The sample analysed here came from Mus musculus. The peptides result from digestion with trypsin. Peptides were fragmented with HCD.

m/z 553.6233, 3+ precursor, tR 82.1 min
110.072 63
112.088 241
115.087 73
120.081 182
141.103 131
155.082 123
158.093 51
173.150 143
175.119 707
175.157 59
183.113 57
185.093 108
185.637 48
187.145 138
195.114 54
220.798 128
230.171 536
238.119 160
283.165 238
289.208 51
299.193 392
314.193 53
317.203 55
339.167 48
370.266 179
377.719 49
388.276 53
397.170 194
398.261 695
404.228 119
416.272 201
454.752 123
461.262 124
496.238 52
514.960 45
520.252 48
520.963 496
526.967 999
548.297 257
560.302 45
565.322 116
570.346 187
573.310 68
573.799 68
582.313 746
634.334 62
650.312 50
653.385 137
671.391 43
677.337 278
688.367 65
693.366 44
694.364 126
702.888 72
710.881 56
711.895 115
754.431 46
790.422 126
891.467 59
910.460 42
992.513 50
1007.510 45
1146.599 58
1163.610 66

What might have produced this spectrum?
(tmt)-S(ph)VPGTTLESFRR
How sure: 0.99

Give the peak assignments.
imm R-17 112.088 | imm F 120.081 | int. PG 155.082 | y1-17 158.093 | y1 175.119 | tag ion 230.171 | y4^2 283.165 | y2-17 314.193 | b1 397.170 | b2-98 398.261 | y6^2 404.228 | y7^2 454.752 | y3-17 461.262 | b2 496.238 | int. ESFR 520.252 | precursor-98^3 520.963 | y4-17 548.297 | y4 565.322 | y10-18^2 573.310 | y10-17^2 573.799 | y10^2 582.313 | b4 650.312 | b5-98 653.385 | y5-17 677.337 | y5 694.364 | b6-98 754.431 | y6-17 790.422 | y7-17 891.467 | y8-17 992.513 | y10-17 1146.599 | y10 1163.610

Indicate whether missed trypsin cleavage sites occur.
1 skipped, after R11.